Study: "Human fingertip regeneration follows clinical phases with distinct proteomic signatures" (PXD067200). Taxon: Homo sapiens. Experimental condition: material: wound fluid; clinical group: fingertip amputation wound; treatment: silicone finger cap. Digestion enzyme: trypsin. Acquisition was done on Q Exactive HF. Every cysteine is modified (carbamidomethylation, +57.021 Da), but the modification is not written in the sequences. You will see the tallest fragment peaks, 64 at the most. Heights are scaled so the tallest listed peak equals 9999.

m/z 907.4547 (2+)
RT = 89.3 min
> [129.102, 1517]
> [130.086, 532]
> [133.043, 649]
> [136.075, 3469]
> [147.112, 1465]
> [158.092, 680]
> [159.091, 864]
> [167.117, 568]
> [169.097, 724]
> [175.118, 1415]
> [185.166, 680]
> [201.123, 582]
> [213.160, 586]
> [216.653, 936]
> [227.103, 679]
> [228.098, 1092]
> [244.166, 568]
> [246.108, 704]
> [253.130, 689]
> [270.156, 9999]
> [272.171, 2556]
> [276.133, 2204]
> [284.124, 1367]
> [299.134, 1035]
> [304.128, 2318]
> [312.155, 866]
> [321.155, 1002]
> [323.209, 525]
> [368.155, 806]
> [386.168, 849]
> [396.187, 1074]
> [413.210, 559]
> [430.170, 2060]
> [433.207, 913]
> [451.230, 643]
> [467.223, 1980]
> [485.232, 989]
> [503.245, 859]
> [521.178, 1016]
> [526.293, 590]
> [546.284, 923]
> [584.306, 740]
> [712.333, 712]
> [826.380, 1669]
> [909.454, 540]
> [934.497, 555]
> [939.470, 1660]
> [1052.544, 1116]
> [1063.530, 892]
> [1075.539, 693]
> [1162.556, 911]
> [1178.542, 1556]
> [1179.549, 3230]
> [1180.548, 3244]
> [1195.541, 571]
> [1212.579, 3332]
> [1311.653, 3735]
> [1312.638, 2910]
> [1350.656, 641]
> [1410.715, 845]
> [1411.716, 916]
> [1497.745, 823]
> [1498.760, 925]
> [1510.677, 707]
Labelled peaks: none
Proposed peptides: no reliable match
Precursor neutral mass: 1812.895 Da